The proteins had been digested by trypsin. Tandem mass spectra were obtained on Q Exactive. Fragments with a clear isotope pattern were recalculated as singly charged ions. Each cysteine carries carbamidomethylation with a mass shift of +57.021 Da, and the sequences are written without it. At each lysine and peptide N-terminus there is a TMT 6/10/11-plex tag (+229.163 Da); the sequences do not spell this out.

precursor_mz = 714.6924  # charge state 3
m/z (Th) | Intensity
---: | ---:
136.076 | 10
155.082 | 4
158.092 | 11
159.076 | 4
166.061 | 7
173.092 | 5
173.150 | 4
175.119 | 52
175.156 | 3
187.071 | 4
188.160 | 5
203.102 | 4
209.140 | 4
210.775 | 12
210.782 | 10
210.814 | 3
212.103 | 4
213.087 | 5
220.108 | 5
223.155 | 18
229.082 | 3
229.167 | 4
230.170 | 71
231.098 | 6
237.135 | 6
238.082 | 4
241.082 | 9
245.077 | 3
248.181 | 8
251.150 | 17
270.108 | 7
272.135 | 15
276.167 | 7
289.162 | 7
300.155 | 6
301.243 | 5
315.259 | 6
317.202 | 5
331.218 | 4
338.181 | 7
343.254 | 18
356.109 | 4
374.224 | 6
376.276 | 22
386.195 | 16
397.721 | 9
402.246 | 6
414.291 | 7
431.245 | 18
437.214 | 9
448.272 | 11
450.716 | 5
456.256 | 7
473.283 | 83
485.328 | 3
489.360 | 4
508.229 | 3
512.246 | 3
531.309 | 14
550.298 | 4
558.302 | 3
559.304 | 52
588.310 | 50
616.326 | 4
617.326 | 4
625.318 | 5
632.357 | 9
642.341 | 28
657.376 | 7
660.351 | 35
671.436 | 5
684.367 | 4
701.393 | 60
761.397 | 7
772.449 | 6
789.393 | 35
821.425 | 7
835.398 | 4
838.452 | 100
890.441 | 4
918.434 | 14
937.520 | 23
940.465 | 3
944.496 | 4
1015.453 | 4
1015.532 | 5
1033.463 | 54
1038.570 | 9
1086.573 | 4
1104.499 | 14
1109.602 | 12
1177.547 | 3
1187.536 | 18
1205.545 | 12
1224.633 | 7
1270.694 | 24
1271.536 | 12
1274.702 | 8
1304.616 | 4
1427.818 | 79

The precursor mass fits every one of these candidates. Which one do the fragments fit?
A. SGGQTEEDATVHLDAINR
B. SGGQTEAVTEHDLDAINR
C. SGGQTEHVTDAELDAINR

SGGQTEEDATVHLDAINR, choice A. Matches among the b and y ions: 23 for A, 13 for B and 13 for C.

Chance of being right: 99%
Interpreted peaks: 155.082 -> int. AT-H2O; 158.092 -> y1-NH3; 159.076 -> int. DA-CO; 173.092 -> int. AT; 175.119 -> y1; 187.071 -> int. DA; 203.102 -> int. TE-CO; 209.140 -> int. VH-CO; 213.087 -> int. TE-H2O; 223.155 -> int. HL-CO; 230.170 -> whole tag; 231.098 -> int. TE; 237.135 -> int. VH; 245.077 -> int. ED; 251.150 -> int. HL; 272.135 -> y2-NH3; 289.162 -> y2; 300.155 -> int. LDA; 317.202 -> b1; 338.181 -> int. TVH; 374.224 -> b2; 402.246 -> y3; 431.245 -> b3; 437.214 -> int. HLDA; 456.256 -> y4-NH3; 473.283 -> y4; 531.309 -> a4; 559.304 -> b4; 588.310 -> y5; 632.357 -> a5; 642.341 -> b5-H2O; 660.351 -> b5; 684.367 -> y6-NH3; 701.393 -> y6; 761.397 -> a6; 789.393 -> b6; 821.425 -> y7-NH3; 835.398 -> b14(2+); 838.452 -> y7; 890.441 -> a7; 918.434 -> b7; 937.520 -> y8; 1015.453 -> b8-H2O; 1033.463 -> b8; 1038.570 -> y9; 1104.499 -> b9; 1109.602 -> y10; 1177.547 -> a10; 1187.536 -> b10-H2O; 1205.545 -> b10; 1224.633 -> y11; 1304.616 -> b11